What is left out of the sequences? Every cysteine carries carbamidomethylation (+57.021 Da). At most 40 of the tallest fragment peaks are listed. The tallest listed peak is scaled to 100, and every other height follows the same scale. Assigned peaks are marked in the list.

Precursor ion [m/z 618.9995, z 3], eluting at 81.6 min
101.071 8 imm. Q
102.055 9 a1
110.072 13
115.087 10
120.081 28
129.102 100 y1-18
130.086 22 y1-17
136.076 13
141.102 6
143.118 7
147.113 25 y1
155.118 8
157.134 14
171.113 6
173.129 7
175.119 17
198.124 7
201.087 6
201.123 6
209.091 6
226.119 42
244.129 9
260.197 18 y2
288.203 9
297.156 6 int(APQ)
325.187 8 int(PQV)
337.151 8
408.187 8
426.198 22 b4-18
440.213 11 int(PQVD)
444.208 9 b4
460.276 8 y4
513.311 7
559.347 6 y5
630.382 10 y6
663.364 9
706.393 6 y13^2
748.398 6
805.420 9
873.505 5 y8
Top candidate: EDKAPQVDVDKAVAELK (fairly confident)
Elemental formula: C80H135N21O29
Calculated mass: 1853.9735 Da
Error: +1.7 ppm
Protein: Glycine--tRNA ligase (GARS1, P41250)
Taxon: Homo sapiens

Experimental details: The sample was taken from Homo sapiens. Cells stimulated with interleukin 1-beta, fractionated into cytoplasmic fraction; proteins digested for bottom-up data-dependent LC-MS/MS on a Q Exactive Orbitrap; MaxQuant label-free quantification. Recorded for this sample: strain: HUVEC (primary human umbilical vein endothelial cells); material: endothelial cells; treatment: interleukin 1-beta; extract: cytoplasmic fraction; method: Q Exactive, data-dependent acquisition, label-free. Digestion of the proteins employed trypsin. Precursor fragmentation: HCD.